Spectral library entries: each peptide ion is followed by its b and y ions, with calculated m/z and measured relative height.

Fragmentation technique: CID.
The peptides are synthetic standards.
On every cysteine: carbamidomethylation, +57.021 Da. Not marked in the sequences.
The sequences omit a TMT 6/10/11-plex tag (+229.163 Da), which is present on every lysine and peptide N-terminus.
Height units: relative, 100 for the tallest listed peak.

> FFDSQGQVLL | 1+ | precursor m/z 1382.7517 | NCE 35
524.307	4	b2
639.334	45	b3
726.366	6	b4
744.425	1	y7
854.425	16	b5
911.446	9	b6
1039.505	65	b7
1138.573	100	b8
1251.657	99	b9

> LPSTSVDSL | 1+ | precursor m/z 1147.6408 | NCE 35
343.254	6	b1
527.339	3	b3
621.309	1	y6
628.387	7	b4
715.419	12	b5
805.394	44	y8
814.487	15	b6
929.514	100	b7
1016.546	19	b8

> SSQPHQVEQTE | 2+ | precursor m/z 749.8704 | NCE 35
249.108	2	y2
317.202	1	b1
377.167	3	y3
383.706	5	b5++
404.234	4	b2
447.735	37	b6++
497.269	40	b7++
506.209	4	y4
532.293	46	b3
548.257	5	y9++
561.791	53	b8++
605.278	6	y5
625.820	100	b9++
629.346	2	b4
676.344	40	b10++
733.336	9	y6
766.405	31	b5
870.395	2	y7
894.463	34	b6
967.448	31	y8
993.531	39	b7
1122.574	21	b8

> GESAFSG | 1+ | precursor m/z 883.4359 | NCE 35
287.192	3	b1
416.234	28	b2
503.266	30	b3
574.303	68	b4
721.372	100	b5
808.404	58	b6

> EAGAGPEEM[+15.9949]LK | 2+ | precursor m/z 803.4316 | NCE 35
359.213	39	b1
376.276	100	y1
430.250	51	b2
447.744	24	y5++
487.271	37	b3
489.360	39	y2
496.270	4	y6++
558.308	59	b4
560.299	10	y8++
588.810	27	y9++
615.330	73	b5
624.329	10	y10++
636.395	45	y3
712.383	18	b6
765.438	49	y4
841.425	43	b7
894.480	8	y5
970.468	57	b8
991.533	51	y6
1048.555	67	y7
1117.503	12	b9
1119.592	14	y8
1176.613	45	y9
1230.587	61	b10
1247.650	49	y10